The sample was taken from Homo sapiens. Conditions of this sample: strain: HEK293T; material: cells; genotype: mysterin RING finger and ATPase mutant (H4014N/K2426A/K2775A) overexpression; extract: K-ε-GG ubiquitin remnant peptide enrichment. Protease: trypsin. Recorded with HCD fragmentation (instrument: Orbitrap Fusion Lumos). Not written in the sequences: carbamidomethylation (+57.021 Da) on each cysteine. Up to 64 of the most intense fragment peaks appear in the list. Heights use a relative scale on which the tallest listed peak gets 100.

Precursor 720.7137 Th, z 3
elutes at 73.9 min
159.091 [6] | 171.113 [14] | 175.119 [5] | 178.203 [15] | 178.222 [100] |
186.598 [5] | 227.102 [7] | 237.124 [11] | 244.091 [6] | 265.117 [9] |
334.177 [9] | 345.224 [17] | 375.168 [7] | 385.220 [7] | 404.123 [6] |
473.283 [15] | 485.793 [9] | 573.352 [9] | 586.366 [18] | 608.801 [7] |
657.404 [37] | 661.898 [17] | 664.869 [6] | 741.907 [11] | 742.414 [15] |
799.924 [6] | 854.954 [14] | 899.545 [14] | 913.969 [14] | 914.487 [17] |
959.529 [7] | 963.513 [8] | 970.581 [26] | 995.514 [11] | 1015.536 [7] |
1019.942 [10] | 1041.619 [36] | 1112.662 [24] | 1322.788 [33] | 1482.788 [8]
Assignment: AVYTQDCPLAAAK[+114.0429]AIQGLR
Reliability: 0.99
Mods: a diglycine remnant of ubiquitin on K13; Explained intensity: 63%; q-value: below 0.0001; Protein: Alanine--tRNA ligase, cytoplasmic (AARS1, P49588); Location: 665-683; Organism: Homo sapiens; Stretches of unproven order: A1-V2, T4-D6, P8-L9, G17-L18
Fragment assignments:
y1	175.12
y3	345.22
y4	473.28
y5	586.37
y6	657.40
y7	899.55
y8	970.58
y8++	485.79
y9	1041.62
y10	1112.66
y12	1322.79
y12++	661.90
y13++	741.91
y16++	913.97
y17++	995.51
b2	171.11
b3	334.18
y15-NH3++	854.95
int(YT-CO)	237.12
int(QD)	244.09
int(YT)	265.12
int(AAK[+114.0429])	385.22
int(QDC)	404.12
y13++ iso1	742.41